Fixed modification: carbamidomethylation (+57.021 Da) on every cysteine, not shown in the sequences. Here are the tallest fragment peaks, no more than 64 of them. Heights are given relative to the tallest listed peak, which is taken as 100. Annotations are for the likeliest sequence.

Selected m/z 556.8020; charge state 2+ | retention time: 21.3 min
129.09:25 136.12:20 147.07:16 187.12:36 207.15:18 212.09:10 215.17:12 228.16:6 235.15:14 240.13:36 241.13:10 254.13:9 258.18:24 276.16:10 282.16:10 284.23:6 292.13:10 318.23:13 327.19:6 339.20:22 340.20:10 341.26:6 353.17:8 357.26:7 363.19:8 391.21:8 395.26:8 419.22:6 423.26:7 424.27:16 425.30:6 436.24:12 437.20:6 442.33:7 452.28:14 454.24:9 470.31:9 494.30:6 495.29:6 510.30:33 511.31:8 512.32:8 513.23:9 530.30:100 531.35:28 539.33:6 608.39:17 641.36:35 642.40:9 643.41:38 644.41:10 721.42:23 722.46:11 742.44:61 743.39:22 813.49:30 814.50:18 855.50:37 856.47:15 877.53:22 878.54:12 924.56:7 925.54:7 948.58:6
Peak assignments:
  530.30 y5
  643.41 y6
  187.12 b2
  813.49 y8
  531.35 y5 13C
  129.09 y1-H2O
  339.20 b4-H2O
  814.50 y8 13C
  147.07 y1
  452.28 b5-H2O
  318.23 y3
  644.41 y6 13C
  282.16 b3-H2O
  513.23 y5-NH3
  470.31 b5
  512.32 y5-H2O
  442.33 a5
  357.26 b4
  948.58 b10-H2O
Top candidate: EGIGLIPDNGK
Match confidence: 0.99
Not ruled out: none close
Molecular formula: C48H81N13O17 | Theoretical neutral mass: 1111.5873 Da | Precursor error: +1.9 ppm | Share of listed intensity explained: 39% | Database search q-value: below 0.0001 | From protein: Uncharacterized protein (Nmar_1506, A9A4U8) | Residues: 77-87 | Taxon: Nitrosopumilus maritimus | Order taken from the database: E1-G2, P7-D8, N9-G10

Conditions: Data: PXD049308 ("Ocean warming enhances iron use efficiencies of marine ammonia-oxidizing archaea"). The biological source of the sample is Nitrosopumilus maritimus SCM1. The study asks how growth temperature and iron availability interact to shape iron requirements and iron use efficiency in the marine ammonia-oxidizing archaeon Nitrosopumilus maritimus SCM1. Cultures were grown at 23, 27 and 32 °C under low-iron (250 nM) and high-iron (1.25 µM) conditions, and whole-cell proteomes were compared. Conditions of this sample: strain: SCM1; material: whole cells; medium: trace metal clean medium with 1 mM ammonia. Peptides were generated by digestion with trypsin. The mass spectrometer was Orbitrap Fusion. The fragment scans are low resolution (about ±0.5 m/z).